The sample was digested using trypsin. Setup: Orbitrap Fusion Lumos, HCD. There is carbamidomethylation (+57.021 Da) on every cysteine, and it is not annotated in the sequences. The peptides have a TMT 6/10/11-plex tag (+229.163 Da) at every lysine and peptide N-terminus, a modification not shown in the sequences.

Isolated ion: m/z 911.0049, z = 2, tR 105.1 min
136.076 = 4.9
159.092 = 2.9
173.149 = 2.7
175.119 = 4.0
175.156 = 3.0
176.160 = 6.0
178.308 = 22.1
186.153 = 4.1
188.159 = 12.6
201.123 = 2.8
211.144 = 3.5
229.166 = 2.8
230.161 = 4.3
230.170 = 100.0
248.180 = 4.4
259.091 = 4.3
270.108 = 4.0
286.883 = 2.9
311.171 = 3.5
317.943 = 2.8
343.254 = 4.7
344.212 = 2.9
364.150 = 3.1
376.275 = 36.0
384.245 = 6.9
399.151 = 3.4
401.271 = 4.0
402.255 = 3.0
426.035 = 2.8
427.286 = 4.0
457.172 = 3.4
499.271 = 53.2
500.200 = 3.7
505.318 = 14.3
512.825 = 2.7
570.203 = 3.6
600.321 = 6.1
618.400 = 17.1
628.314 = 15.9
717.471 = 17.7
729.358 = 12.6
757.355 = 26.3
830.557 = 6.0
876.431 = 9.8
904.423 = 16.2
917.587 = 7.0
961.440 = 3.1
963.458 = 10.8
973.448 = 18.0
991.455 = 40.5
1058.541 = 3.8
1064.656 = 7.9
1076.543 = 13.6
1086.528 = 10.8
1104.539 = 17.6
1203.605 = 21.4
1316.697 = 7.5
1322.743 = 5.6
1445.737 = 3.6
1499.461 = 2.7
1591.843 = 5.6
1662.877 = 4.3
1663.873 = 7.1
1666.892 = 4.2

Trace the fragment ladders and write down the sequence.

With m/z 911.0049 and charge 2+, the precursor has a neutral mass of 1819.995 Da.

y series from the C-terminal end, starting value H2O + H+ (19.018):
y1 376.275: +357.257 = K(+229.16)
y2 505.318: +129.043 = E
y3 618.400: +113.082 = L/I
y4 717.471: +99.071 = V
y5 830.557: +113.086 = L/I
y6 917.587: +87.030 = S
y7 1064.656: +147.069 = F
y9 1322.743: +258.087 = a mass that would fit E + E
Whole peptide (MH+) minus the last y ion: 498.26 = a gap (residues unknown)

b ladder, starting at 1.007 for a proton, read from the N-terminus:
b2 384.245: +383.238 = a gap, perhaps G + P, after taking off the terminal +229.16
b3 499.271: +115.026 = D
b4 628.314: +129.043 = E
b5 757.355: +129.041 = E
b6 904.423: +147.068 = F
b7 991.455: +87.032 = S
b8 1104.539: +113.084 = L/I
b9 1203.605: +99.066 = V
b10 1316.697: +113.092 = L/I
b11 1445.737: +129.040 = E
Last b ion to MH+ minus water: 357.25 = K(+229.16)

From these steps alone: <gap 383.238>DEEFSLVLEK. Each L may be isoleucine.

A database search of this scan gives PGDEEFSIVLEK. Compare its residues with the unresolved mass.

383.238 = (tmt)-PG (calculated 383.237)
Total: 1819.997 Da calculated, 1819.995 Da from the precursor.

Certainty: 0.99
Ion assignments:
SI internal 201.123
tag ion 230.170
EE internal 259.091
EFS internal 364.150
y1 376.275
b2 384.245
b3 499.271
y2 505.318
a4 600.321
y3 618.400
b4 628.314
y4 717.471
a5 729.358
b5 757.355
y5 830.557
a6 876.431
b6 904.423
y6 917.587
a7 963.458
b7-18 973.448
b7 991.455
y7 1064.656
a8 1076.543
b8-18 1086.528
b8 1104.539
b9 1203.605
b10 1316.697
y9 1322.743
b11 1445.737